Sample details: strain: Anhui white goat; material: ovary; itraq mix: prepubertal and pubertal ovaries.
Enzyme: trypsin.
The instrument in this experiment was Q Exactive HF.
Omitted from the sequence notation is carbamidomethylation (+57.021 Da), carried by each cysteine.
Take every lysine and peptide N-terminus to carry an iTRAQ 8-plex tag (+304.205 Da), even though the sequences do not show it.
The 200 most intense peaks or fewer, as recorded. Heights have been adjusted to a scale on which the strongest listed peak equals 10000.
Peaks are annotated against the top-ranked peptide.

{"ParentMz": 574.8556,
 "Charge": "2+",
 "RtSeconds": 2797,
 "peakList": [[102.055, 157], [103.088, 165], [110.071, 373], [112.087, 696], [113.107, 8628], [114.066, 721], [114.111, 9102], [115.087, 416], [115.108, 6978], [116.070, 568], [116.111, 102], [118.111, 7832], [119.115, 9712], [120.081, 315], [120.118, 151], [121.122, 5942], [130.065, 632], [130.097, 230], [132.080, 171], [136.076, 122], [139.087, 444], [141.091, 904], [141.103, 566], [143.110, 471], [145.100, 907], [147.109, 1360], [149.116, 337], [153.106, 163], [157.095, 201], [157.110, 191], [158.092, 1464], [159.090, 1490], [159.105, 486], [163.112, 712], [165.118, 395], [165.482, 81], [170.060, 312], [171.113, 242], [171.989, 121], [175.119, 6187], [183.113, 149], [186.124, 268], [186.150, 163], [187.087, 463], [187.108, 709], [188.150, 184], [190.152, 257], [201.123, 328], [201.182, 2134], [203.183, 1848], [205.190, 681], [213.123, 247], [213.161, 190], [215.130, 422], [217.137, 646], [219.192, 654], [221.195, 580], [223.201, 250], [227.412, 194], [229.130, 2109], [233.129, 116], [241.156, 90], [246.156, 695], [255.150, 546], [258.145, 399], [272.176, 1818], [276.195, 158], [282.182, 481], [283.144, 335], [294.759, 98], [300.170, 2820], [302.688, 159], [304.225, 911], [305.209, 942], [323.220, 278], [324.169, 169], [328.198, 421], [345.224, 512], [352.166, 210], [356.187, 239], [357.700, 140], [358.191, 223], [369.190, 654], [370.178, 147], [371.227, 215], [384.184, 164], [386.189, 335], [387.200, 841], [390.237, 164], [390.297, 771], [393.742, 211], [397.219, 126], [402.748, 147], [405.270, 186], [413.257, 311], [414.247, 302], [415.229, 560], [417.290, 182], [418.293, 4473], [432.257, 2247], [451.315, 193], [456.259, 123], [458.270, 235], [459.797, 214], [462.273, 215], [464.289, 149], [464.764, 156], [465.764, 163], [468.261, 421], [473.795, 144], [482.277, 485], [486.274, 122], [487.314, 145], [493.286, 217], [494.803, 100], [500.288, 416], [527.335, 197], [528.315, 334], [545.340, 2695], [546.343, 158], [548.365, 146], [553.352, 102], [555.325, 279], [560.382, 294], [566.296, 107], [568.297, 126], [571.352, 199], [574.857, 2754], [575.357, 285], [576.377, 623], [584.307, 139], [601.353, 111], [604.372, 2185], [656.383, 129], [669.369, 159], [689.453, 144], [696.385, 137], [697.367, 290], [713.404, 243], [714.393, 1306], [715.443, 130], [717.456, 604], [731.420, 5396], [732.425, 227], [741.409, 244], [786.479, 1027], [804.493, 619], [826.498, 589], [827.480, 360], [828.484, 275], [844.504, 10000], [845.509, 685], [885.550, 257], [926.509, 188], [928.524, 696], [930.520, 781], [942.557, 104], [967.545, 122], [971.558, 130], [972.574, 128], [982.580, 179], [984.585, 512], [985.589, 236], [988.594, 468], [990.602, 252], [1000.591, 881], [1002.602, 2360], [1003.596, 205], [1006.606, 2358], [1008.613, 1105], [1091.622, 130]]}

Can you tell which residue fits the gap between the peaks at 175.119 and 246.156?
Taking the difference yields 71.037, in agreement with alanine (A), residue mass 71.037.

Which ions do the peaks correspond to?
mz,ion
175.12,y1+ +R
246.16,y2+ +A
345.22,y3+ +V
432.26,y4+ +S
545.34,y5+ +I
731.42,y6+ +W
418.29,b1+ +L
604.37,b2+ +W
717.46,b3+ +I
804.49,b4+ +S
157.11,y1-H2O+
158.09,y1-NH3+
229.13,y2-NH3+
328.20,y3-NH3+
414.25,y4-H2O+
415.23,y4-NH3+
527.34,y5-H2O+
528.32,y5-NH3+
713.40,y6-H2O+
714.39,y6-NH3+
357.70,y6-NH3++
786.48,b4-H2O+
885.55,b5-H2O+
390.30,a1+
574.86,parent++
258.15,int SVA
369.19,int WIS-H2O
371.23,int ISVA
387.20,int WIS
486.27,int WISV
112.09,imm R-NH3
159.09,imm W
113.11,reporter
114.11,reporter
115.11,reporter
116.11,reporter
118.11,reporter
119.12,reporter
120.12,reporter
121.12,reporter
546.34,y5+ isotope
575.36,parent++ isotope
732.43,y6+ isotope

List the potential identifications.
1. LWISVAR (confidence 99%)